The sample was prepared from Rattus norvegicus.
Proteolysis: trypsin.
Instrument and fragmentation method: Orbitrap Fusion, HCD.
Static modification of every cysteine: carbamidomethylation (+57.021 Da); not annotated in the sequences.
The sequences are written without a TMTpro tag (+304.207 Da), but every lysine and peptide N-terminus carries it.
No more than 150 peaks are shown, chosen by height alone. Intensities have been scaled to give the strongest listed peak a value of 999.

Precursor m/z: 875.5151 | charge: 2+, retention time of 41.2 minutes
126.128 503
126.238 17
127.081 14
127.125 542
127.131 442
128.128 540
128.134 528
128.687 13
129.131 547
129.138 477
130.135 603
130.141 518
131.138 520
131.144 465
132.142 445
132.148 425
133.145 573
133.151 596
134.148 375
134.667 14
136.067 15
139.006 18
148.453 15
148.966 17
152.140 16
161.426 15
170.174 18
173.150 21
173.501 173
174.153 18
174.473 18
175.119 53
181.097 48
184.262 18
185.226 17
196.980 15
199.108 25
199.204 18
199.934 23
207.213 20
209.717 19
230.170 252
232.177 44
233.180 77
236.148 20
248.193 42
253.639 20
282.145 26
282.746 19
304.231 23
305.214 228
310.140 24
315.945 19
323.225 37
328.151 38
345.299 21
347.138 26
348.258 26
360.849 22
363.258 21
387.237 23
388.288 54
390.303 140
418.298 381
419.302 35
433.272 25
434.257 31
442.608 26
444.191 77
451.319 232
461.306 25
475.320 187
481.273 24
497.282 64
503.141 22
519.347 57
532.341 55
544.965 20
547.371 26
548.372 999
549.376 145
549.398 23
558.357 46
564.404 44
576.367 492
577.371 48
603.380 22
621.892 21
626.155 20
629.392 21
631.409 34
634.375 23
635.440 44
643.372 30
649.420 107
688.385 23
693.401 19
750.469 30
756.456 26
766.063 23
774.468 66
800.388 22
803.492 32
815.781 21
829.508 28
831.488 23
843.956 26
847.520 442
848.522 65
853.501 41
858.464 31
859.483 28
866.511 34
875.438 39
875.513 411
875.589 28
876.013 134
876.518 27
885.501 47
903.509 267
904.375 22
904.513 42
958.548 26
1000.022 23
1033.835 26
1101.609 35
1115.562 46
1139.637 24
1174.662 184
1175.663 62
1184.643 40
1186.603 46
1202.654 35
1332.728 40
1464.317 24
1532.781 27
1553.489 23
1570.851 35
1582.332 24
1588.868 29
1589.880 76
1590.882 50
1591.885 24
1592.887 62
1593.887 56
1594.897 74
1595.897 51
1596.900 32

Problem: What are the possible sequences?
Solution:
#1 LGTPTEPTTPK, 99%

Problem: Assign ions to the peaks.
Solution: {"126.13": "reporter ion", "127.13": "reporter ion", "127.13": "reporter ion", "128.13": "reporter ion", "128.13": "reporter ion", "129.13": "reporter ion", "129.14": "reporter ion", "130.14": "reporter ion", "130.14": "reporter ion", "131.14": "reporter ion", "131.14": "reporter ion", "132.14": "reporter ion", "132.15": "reporter ion", "133.15": "reporter ion", "133.15": "reporter ion", "134.15": "reporter ion", "181.10": "internal TP-18", "199.11": "internal TP", "305.21": "intact tag", "310.14": "internal PTE-18", "328.15": "internal PTE", "390.30": "a1", "418.30": "b1", "419.30": "b1 13C", "451.32": "y1", "475.32": "b2", "548.37": "y2", "549.38": "y2 13C", "558.36": "b3-18", "576.37": "b3", "577.37": "b3 13C", "631.41": "y3-18", "649.42": "y3", "750.47": "y4", "756.46": "b5-18", "774.47": "b5", "829.51": "y5-18", "847.52": "y5", "848.52": "y5 13C", "866.51": "parent-18(2+)", "875.51": "parent(2+)", "876.01": "parent(2+) 13C", "876.52": "parent(2+) 13C2", "885.50": "b6-18", "903.51": "b6", "904.51": "b6 13C", "958.55": "y6-18", "1101.61": "b8", "1174.66": "y8", "1175.66": "y8 13C", "1184.64": "b9-18", "1202.65": "b9", "1332.73": "y10"}

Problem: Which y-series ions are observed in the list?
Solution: y1, y2, y3, y4, y5, y8 and y10.

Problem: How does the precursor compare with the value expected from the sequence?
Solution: Error in ppm: -0.7 (calculated m/z 875.5157).

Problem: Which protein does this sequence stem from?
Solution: Rho GTPase-activating protein 33 (Arhgap33, D4A9G6), residues 625 to 635.